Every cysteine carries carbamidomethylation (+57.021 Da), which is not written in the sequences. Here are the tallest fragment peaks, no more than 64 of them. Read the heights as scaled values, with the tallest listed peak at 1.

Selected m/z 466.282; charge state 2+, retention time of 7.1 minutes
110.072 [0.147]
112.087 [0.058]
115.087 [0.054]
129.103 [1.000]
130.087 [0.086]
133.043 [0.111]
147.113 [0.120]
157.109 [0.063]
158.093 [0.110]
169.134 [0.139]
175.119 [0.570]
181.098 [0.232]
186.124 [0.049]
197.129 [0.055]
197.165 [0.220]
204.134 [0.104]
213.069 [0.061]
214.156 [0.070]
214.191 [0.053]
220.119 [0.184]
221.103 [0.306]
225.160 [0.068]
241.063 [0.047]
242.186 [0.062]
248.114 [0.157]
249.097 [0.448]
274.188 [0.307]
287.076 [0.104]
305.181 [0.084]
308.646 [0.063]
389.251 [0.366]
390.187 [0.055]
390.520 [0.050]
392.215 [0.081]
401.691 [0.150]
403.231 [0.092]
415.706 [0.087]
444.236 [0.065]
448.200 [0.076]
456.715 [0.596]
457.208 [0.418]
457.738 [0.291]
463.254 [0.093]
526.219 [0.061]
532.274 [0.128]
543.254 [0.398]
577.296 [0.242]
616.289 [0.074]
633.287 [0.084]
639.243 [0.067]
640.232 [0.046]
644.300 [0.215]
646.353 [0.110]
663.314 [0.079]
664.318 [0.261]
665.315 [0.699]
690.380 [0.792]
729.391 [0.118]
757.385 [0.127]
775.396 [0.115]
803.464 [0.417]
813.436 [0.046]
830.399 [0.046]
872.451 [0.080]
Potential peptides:
1) KIINASTGK | almost certain, 99%
Mods: none
Molecular formula: C40H74N12O13
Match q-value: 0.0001
Protein's organism: Danio rerio
Stretches of unproven order: none
Peak annotations: 147.113: y1, 204.134: y2, 305.181: y3, 392.215: y4, 463.254: y5, 577.296: y6, 690.380: y7, 803.464: y8, 242.186: b2, 129.103: y1-H2O, 130.087: y1-NH3, 186.124: y2-H2O, 225.160: b2-NH3, 214.191: a2

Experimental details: Sample source (organism): Danio rerio. Enzymatic digestion was performed using trypsin. MS2 spectra: HCD, acquired on Q Exactive HF.